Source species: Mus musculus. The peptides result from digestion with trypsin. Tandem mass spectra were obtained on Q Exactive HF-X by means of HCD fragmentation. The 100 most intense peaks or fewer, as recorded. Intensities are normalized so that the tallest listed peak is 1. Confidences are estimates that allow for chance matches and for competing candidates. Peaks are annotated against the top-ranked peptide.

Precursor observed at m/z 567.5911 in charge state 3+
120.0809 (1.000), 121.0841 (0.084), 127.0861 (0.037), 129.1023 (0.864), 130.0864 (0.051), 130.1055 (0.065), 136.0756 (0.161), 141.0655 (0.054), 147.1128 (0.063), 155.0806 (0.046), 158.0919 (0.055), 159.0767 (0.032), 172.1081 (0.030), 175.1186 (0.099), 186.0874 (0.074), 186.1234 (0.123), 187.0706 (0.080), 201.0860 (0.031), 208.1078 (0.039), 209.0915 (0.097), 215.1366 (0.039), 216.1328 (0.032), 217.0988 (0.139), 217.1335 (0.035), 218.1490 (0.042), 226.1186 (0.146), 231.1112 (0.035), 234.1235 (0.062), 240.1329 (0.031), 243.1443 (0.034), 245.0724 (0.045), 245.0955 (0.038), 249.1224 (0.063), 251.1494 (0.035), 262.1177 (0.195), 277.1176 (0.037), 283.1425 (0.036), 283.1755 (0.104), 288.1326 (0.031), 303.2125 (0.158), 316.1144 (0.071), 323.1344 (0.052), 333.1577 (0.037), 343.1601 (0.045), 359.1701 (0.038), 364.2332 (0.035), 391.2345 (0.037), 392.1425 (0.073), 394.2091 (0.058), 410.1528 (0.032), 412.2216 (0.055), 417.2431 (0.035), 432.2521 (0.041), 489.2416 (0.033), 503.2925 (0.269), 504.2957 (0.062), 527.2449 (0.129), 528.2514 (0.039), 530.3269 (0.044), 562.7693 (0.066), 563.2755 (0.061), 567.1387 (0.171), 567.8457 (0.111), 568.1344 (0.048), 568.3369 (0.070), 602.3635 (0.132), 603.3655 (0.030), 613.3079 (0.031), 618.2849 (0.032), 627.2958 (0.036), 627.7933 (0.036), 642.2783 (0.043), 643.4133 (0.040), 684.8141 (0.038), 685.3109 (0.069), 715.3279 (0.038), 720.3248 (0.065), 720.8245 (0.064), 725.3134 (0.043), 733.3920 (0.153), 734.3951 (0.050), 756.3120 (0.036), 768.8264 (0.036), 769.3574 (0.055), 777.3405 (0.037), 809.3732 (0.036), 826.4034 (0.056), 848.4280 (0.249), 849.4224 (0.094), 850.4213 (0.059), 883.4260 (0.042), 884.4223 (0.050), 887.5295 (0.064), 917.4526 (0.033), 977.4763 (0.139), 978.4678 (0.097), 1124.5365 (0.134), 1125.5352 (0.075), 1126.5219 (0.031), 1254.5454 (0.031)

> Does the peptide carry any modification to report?
None.

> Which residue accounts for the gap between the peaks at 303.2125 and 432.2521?
The residue matching the gap of 129.0396 is glutamate (E), residue mass 129.0426.

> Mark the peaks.
175.1186 y(1) | 303.2125 y(2) | 432.2521 y(3) | 503.2925 y(4) | 602.3635 y(5) | 733.3920 y(6) | 848.4280 y(7) | 977.4763 y(8) | 489.2416 y(8)++ | 1124.5365 y(9) | 562.7693 y(9)++ | 627.2958 y(10)++ | 684.8141 y(11)++ | 720.3248 y(12)++ | 777.3405 y(13)++ | 262.1177 b(2) | 333.1577 b(3) | 158.0919 y(1)-NH3 | 243.1443 y(4)-H2O++ | 618.2849 y(10)-H2O++ | 768.8264 y(13)-NH3++ | 245.0955 b(2)-NH3 | 234.1235 a(2) | 159.0767 internal-AD-CO | 186.0874 internal-NA | 187.0706 internal-AD | 201.0860 internal-AE | 249.1224 internal-EF-CO | 277.1176 internal-EF | 316.1144 internal-ADE | 392.1425 internal-DEF | 120.0809 Imm-F | 121.0841 Imm-F iso1 | 504.2957 y(4) iso1 | 563.2755 y(9)++ iso1 | 603.3655 y(5) iso1 | 627.7933 y(10)++ iso1 | 720.8245 y(12)++ iso1 | 734.3951 y(6) iso1 | 1125.5352 y(9) iso1

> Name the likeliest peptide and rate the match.
FNADEFEDMVAEKR, 99%

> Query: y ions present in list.
y1, y2, y3, y4, y5, y6, y7, y8, y9, y10, y11, y12 and y13.

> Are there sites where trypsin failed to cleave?
1: after K13.